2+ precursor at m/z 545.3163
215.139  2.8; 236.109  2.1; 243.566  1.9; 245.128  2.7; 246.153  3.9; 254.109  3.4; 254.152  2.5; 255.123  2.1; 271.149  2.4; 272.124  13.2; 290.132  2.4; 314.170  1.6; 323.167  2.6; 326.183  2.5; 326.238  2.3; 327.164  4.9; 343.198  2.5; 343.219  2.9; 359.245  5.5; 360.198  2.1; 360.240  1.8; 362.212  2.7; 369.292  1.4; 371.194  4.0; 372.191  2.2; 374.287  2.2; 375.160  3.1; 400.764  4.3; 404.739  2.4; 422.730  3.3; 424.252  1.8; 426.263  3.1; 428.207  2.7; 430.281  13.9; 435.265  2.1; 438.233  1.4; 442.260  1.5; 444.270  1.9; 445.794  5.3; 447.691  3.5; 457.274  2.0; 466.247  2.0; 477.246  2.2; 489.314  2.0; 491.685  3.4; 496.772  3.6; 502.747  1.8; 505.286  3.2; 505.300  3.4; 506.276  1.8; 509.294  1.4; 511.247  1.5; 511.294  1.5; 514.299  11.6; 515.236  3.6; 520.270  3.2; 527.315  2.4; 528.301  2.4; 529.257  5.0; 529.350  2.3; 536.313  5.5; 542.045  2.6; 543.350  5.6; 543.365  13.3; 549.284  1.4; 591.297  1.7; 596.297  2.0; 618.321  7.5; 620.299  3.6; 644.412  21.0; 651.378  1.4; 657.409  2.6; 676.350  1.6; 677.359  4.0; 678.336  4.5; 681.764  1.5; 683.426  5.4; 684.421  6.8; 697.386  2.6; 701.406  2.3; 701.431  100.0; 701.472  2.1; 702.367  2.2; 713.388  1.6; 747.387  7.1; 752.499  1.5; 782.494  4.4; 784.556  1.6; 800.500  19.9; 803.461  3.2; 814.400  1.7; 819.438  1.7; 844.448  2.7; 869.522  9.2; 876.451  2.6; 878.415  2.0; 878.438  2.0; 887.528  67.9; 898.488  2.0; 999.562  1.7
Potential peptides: {"TTSVGTLAIAR": "99%"}
Modified residues: none
Chemical formula: C46H84N14O16
Monoisotopic mass: 1088.6190 Da
Precursor error: -0.8 ppm
Explained intensity: 59%
Bond coverage: 8 of 10
Source protein: 2,5-dioxovalerate dehydrogenase (CCNA_02881, A0A0H3CBS0)
Position in protein: 480-490
Measured neutral mass: 1088.618 Da
Stretches of unproven order: A10-R11
Fragment matches:
| m/z | ion |
|---|---|
| 246.153 | y2 |
| 359.245 | y3 |
| 430.281 | y4 |
| 543.365 | y5 |
| 644.412 | y6 |
| 701.431 | y7 |
| 800.500 | y8 |
| 887.528 | y9 |
| 444.270 | y9²⁺ |
| 290.132 | b3 |
| 683.426 | y7-H2O |
| 782.494 | y8-H2O |
| 869.522 | y9-H2O |
| 435.265 | y9-H2O²⁺ |
| 272.124 | b3-H2O |
| 371.194 | b4-H2O |
| 428.207 | b5-H2O |
| 529.257 | b6-H2O |
| 713.388 | b8-H2O |
| 536.313 | precursor-H2O²⁺ |
| 215.139 | int TL |
| 343.198 | int GTLA |

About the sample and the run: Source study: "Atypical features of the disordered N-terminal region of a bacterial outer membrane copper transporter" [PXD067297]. The sample under study is from Caulobacter vibrioides NA1000. Digested with trypsin. Spectra were acquired on timsTOF Pro.